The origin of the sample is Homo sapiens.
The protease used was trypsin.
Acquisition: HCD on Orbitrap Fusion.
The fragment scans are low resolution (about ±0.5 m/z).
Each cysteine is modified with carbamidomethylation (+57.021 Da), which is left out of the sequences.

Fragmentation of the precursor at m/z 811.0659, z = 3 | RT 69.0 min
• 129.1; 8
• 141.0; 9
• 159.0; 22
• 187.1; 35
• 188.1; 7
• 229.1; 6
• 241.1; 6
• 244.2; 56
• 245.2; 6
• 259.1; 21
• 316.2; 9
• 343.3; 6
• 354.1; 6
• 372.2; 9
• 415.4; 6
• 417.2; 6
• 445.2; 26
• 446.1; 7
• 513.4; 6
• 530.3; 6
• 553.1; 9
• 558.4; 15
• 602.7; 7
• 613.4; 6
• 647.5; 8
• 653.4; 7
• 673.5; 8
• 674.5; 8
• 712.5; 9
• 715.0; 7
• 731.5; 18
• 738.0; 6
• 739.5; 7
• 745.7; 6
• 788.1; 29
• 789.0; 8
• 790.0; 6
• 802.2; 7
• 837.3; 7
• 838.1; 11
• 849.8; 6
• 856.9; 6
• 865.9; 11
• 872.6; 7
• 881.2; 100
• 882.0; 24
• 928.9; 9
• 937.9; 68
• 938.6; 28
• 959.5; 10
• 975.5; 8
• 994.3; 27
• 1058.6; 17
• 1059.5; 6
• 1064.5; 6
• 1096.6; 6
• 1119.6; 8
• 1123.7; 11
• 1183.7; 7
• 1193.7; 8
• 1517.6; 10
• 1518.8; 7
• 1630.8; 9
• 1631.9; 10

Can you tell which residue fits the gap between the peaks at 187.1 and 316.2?
The distance between the peaks is 129.1, which fits the residue mass of glutamate (E), 129.0.

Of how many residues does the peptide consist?
The peptide is 21 residues long.

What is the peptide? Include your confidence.
* GEEEIISVLDYSHCSLQQVPK (high, 99%)

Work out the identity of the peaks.
- 244.2: y2
- 343.3: y3
- 712.5: y6
- 959.5: y8
- 1096.6: y9
- 1183.7: y10
- 731.5: y12^2
- 788.1: y13^2
- 881.2: y15^2
- 937.9: y16^2
- 994.3: y17^2
- 1058.6: y18^2
- 187.1: b2
- 316.2: b3
- 445.2: b4
- 558.4: b5
- 129.1: y1-18
- 653.4: b6-18
- 417.2: a4
- 530.3: a5
- 446.1: b4 13C

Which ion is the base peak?
Assignment for m/z 881.2: y15^2, i.e. the last 15 residues (SVLDYSHCSLQQVPK), charge 2+.

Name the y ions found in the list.
y2, y3, y6, y8, y9, y10, y12, y13, y15, y16, y17 and y18.